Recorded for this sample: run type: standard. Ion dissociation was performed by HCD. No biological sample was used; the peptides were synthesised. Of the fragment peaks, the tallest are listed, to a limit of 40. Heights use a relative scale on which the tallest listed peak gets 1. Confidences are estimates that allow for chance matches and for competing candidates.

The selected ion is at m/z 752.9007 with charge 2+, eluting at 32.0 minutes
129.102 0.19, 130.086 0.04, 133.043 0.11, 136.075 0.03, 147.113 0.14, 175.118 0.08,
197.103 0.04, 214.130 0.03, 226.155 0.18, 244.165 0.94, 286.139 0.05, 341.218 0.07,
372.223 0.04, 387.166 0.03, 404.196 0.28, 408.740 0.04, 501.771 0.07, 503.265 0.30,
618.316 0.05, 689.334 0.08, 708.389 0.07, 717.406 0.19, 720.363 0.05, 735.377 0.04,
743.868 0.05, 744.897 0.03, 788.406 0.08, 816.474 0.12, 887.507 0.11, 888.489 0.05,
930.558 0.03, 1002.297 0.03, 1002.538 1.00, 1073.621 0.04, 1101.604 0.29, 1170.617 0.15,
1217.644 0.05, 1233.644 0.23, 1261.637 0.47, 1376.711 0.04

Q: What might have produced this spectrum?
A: GRQYLVVADVC[Carbamidomethyl]PK - very strong

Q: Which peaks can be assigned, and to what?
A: b9+ (1002.538), y2+ (244.165), b11+ (1261.637), y4+ (503.265), b10+ (1101.604), y3+ (404.196), a11+ (1233.644), b6+ (717.406), y1-H2O+ (129.102), y2-H2O+ (226.155), y1+ (147.113), b7+ (816.474), imm C(cam) (133.043), b8+ (887.507), y6+ (689.334), y7+ (788.406), b9++ (501.771), int(VAD) (286.139), b7++ (408.740), y1-NH3+ (130.086), b2-NH3+ (197.103), y3-NH3+ (387.166), b2+ (214.130), imm Y (136.075)

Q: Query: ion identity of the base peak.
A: Ion: b9+. m/z: 1002.538. Corresponds to the first 9 residues (GRQYLVVAD), charge 1+.

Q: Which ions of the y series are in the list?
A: y1, y2, y3, y4, y6 and y7.

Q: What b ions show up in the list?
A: b2, b6, b7, b8, b9, b10 and b11.